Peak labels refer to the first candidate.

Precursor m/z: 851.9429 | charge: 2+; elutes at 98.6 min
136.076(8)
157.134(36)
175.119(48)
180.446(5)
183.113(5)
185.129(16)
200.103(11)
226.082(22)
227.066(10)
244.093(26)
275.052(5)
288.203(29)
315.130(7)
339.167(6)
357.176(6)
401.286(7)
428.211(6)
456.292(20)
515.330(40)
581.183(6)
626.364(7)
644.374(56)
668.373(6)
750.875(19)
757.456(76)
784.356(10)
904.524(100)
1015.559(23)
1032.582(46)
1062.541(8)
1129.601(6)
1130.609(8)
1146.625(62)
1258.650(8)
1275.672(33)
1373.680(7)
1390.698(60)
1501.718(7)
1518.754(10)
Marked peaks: [(175.119, "y1"), (288.203, "y2"), (401.286, "y3"), (515.330, "y4"), (644.374, "y5"), (757.456, "y6"), (904.524, "y7"), (1032.582, "y8"), (1146.625, "y9"), (1275.672, "y10"), (1390.698, "y11"), (1518.754, "y12"), (185.129, "b2"), (428.211, "b4"), (626.364, "y5-H2O"), (1015.559, "y8-NH3"), (1129.601, "y9-NH3"), (1258.650, "y10-NH3"), (1373.680, "y11-NH3"), (1501.718, "y12-NH3"), (750.875, "y12-H2O^2+"), (157.134, "a2"), (200.103, "int. AQ"), (244.093, "int. QD"), (315.130, "int. AQD"), (339.167, "int. LEN-H2O"), (357.176, "int. LEN"), (1130.609, "y9-NH3 iso1")]
Sequence: LAQDENQFLENILR
Confidence in the match: 0.99
Formula: C74H119N21O25
Precursor mass error: +1.6 ppm
Bond coverage: 12 of 13
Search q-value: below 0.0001
Stretches of unproven order: L1-A2

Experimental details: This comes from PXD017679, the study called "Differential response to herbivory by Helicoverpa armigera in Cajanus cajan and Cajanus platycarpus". The sample under study is from Cajanus cajan. Conditions of this sample: material: leaf. Peptides were generated by digestion with trypsin. Instrument | Q Exactive HF.